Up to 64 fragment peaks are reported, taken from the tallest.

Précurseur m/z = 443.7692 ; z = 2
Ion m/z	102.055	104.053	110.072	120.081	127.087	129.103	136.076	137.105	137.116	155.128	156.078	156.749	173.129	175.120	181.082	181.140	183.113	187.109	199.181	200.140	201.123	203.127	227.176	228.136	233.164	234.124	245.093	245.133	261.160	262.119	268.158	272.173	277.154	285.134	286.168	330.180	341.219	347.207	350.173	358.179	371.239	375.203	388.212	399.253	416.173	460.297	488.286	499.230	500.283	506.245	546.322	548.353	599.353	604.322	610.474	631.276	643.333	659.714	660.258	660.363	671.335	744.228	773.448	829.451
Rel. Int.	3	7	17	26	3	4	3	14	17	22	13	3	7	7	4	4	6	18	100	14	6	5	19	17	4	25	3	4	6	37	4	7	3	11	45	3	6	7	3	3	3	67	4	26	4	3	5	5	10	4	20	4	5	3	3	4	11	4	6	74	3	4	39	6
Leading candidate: LLNFLMK(+8.01)
Assignment confidence: confident, 99%
Modifications: a heavy SILAC label on K7
Elemental formula: C36[13C]6H71N7[15N]2O9S
Mass error: +0.1 ppm
Matched intensity: 72%
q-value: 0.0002
Ion assignments: 104.053 (M immonium); 120.081 (F immonium); 137.116 (y1-H2O); 155.128 (y1); 199.181 (a2); 200.140 (int LN-CO); 227.176 (b2); 228.136 (int LN); 233.164 (int FL-CO); 234.124 (int NF-CO); 245.133 (int LM); 261.160 (int FL); 262.119 (int NF); 268.158 (y2-H2O); 286.168 (y2); 341.219 (b3); 375.203 (int LNF); 399.253 (y3); 488.286 (b4); 506.245 (int NFLM); 546.322 (y4); 643.333 (y5-NH3); 660.363 (y5); 773.448 (y6)

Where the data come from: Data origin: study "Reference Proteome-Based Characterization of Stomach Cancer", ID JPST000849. The material is from Homo sapiens. Sample conditions: strain: SNU-1; material: cells; health: stomach cancer; fraction: fraction 7. The peptides come from proteins digested with trypsin. Acquisition details: instrument Q Exactive, fragmentation HCD.